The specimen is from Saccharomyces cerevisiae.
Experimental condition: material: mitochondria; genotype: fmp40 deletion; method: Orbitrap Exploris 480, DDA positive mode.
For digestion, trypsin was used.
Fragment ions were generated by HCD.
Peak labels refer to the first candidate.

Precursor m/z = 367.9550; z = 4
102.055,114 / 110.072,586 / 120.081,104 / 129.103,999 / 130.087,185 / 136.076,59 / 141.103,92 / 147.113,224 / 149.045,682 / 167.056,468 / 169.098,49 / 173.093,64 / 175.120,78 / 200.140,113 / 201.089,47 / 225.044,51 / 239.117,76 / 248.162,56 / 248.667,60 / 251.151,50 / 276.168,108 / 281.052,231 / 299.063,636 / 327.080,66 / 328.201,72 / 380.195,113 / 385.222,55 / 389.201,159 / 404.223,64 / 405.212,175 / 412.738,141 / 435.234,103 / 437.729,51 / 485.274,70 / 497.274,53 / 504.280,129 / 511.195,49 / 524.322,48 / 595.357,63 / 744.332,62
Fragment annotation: [(147.11, "y(1) +K"), (248.16, "y(2) +T"), (385.22, "y(3) +H"), (595.36, "y(5) +PI"), (169.10, "b(2) +PA"), (389.20, "b(8)^2+"), (437.73, "b(9)^2+ +P"), (129.10, "y(1)-H2O"), (130.09, "y(1)-NH3"), (485.27, "y(9)-H2O^2+"), (380.20, "b(8)-H2O^2+"), (141.10, "a(2)"), (102.06, "imm(E)"), (110.07, "imm(H)")]
Proposed peptide: PAEALHTGPPIHTK (0.85)
Modifications: none; Molecular formula: C66H105N19O19; Calculated monoisotopic mass: 1467.7834 Da; Precursor mass error: +5.1 ppm; Matched intensity: 43%; Cleavages seen: 6 of 13; Precursor neutral mass: 1467.791 Da